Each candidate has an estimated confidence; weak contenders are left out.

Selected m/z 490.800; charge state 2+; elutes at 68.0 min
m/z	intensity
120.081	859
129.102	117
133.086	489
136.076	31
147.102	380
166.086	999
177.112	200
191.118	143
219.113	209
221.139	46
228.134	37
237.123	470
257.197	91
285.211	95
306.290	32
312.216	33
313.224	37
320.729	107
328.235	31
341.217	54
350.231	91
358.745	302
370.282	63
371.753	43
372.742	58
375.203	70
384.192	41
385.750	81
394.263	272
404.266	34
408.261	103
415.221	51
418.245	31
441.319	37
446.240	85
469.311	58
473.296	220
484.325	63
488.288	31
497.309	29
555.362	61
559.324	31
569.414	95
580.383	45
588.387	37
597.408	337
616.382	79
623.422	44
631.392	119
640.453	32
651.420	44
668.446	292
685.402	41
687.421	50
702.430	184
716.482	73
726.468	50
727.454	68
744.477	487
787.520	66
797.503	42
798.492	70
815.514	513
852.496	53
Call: KKIGGIFAF, probability 99%
Elemental formula: C49H77N11O10; Calculated mass: 979.5855 Da; Explained intensity: 55%; Cleavages seen: 7 of 8; Source protein: Sterol carrier protein 2 (SCP2, P22307); Taxon: Homo sapiens; Precursor neutral mass: 979.585 Da
Annotated peaks:
120.081	859	Imm-F
129.102	117	?
133.086	489	?
136.076	31	?
147.102	380	?
166.086	999	y1
177.112	200	?
191.118	143	?
219.113	209	y2-H2O
221.139	46	?
228.134	37	internal-IGG
237.123	470	y2
257.197	91	b2
285.211	95	?
306.290	32	?
312.216	33	?
313.224	37	?
320.729	107	?
328.235	31	?
341.217	54	internal-IGGI
350.231	91	?
358.745	302	?
370.282	63	b3
371.753	43	?
372.742	58	b7(2+)
375.203	70	internal-GGIF
384.192	41	y3
385.750	81	?
394.263	272	?
404.266	34	?
408.261	103	b8(2+)
415.221	51	?
418.245	31	?
441.319	37	?
446.240	85	?
469.311	58	?
473.296	220	?
484.325	63	b5
488.288	31	?
497.309	29	?
555.362	61	?
559.324	31	?
569.414	95	a6
580.383	45	b6-NH3
588.387	37	?
597.408	337	b6
616.382	79	?
623.422	44	?
631.392	119	?
640.453	32	?
651.420	44	?
668.446	292	?
685.402	41	?
687.421	50	?
702.430	184	?
716.482	73	a7
726.468	50	b7-H2O
727.454	68	b7-NH3
744.477	487	b7
787.520	66	a8
797.503	42	b8-H2O
798.492	70	b8-NH3
815.514	513	b8
852.496	53	y8

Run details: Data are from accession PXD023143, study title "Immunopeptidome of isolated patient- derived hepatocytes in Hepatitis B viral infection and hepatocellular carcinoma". The sample under study is from Homo sapiens. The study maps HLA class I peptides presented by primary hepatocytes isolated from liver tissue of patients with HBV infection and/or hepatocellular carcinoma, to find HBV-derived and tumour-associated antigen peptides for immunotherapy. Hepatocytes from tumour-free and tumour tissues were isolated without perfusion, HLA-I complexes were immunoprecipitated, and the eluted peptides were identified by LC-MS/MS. Experimental condition: extract: HLA-I bound peptides (immunoprecipitation). No enzymatic digestion preceded the measurement of these peptides. The spectra come from Orbitrap Fusion Lumos, and fragmentation was by HCD.